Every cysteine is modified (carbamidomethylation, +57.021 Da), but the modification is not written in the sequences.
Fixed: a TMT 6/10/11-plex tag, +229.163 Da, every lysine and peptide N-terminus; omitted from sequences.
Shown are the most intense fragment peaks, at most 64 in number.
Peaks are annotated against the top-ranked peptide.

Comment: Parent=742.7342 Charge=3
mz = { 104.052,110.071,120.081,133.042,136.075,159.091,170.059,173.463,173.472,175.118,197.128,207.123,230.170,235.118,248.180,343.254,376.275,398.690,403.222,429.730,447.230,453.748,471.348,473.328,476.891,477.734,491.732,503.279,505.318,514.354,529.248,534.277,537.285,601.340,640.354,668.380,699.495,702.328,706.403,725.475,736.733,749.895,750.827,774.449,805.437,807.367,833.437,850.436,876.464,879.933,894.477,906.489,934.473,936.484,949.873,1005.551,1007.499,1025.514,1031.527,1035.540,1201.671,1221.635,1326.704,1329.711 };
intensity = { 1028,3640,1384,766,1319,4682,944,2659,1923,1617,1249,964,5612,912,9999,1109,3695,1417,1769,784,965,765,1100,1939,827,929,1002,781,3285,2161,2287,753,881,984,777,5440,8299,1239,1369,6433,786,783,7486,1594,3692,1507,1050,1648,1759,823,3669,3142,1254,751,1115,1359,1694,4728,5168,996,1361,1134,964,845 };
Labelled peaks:
104.052,M immonium
110.071,H immonium
120.081,F immonium
136.075,Y immonium
230.170,cleaved tag
376.275,y1
403.222,y4(2+)
453.748,y5(2+)
503.279,y6(2+)
505.318,y2
601.340,y8(2+)
668.380,y3
706.403,b4
736.733,prec-H2O(3+)
805.437,y4
876.464,b6-H2O
894.477,b6
906.489,y5
1005.551,y6
1007.499,b7-H2O
1025.514,b7
1201.671,y8
1221.635,b9
Candidate peptides: {"TFVETSMPVVTHYEK": "99%"}
Precursor error: -0.0 ppm
Intensity explained: 39%
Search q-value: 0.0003
Neutral mass: 2225.181 Da
Residues the ladder does not order: T1-E4, T5-S6, P8-V9

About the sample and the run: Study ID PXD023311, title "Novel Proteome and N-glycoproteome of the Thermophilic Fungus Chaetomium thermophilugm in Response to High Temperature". The sample was taken from Thermochaetoides thermophila. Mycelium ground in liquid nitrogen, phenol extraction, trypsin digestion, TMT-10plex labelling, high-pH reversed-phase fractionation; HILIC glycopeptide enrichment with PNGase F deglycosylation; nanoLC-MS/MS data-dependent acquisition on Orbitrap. Experimental condition: strain: CGMCC 3.17990; material: mycelium; medium: CCM medium; time: 3 days growth; temperature: 30, 50 and 55 °C mixed in one TMT set; fraction: 6. Proteolysis: trypsin. Fragmentation: HCD; instrument: Q Exactive Plus.